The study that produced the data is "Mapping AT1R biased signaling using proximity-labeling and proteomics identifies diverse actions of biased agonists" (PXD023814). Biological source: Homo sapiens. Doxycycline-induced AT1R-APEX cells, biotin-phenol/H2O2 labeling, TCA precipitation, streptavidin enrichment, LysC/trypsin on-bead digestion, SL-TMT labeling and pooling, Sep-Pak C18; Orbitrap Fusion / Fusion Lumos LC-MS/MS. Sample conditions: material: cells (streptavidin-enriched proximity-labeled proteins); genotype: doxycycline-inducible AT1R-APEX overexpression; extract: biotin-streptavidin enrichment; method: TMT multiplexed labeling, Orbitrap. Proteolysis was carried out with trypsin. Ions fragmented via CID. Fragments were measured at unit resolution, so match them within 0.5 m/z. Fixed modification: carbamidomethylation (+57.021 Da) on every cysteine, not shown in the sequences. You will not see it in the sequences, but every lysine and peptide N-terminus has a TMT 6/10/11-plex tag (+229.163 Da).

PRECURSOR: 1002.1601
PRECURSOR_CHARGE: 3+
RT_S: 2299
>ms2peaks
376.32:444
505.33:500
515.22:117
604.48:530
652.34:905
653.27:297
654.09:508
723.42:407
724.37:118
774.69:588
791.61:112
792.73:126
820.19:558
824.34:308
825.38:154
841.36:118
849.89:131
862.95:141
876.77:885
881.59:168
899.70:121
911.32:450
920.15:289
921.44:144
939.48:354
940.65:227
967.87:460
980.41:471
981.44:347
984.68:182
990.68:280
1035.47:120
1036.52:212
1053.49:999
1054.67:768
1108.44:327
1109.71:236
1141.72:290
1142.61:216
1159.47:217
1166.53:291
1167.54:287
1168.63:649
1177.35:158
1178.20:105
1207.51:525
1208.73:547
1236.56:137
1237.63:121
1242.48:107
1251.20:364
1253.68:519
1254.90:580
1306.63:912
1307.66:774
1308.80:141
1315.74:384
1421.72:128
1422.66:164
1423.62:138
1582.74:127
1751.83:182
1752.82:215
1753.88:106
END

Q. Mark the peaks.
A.
- y1+, 376.32
- y2+, 505.33
- y3+, 652.34
- y4+, 723.42
- y5+, 824.34
- y6+, 939.48
- y7+, 1053.49
- y8+, 1166.53
- y9+, 1253.68
- y12++, 792.73
- y13++, 849.89
- y14++, 899.70
- b7+, 980.41
- b8+, 1108.44
- b9+, 1207.51
- b10+, 1306.63
- b11+, 1421.72
- b12++, 791.61
- b13++, 820.19
- b14+, 1751.83
- b14++, 876.77
- b15++, 920.15
- b19++, 1141.72
- b20++, 1177.35
- y6-H2O+, 921.44
- y7-H2O+, 1035.47
- y7-NH3+, 1036.52
- y9-NH3+, 1236.56
- y13-NH3++ or y13-H2O++, 841.36
- y3+ iso1, 653.27
- y4+ iso1, 724.37
- y5+ iso1, 825.38
- y6+ iso1, 940.65
- b7+ iso1, 981.44
- y7+ iso1, 1054.67
- y9-NH3+ iso1, 1237.63
- b10+ iso1, 1307.66
- b14+ iso1, 1752.82

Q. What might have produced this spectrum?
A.
- GDYNDSVQVVDCGLSLNDTAFEK (99%)

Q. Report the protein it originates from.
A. Adhesion G protein-coupled receptor L2 (ADGRL2, O95490), residues 1239 to 1261.

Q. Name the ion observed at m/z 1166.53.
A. The ion observed at m/z 1166.53 is y8+. It represents the last 8 residues (LNDTAFEK), charge 1+.

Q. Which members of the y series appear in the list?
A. y1, y2, y3, y4, y5, y6, y7, y8, y9, y12, y13 and y14.

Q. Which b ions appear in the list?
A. b7, b8, b9, b10, b11, b12, b13, b14, b15, b19 and b20.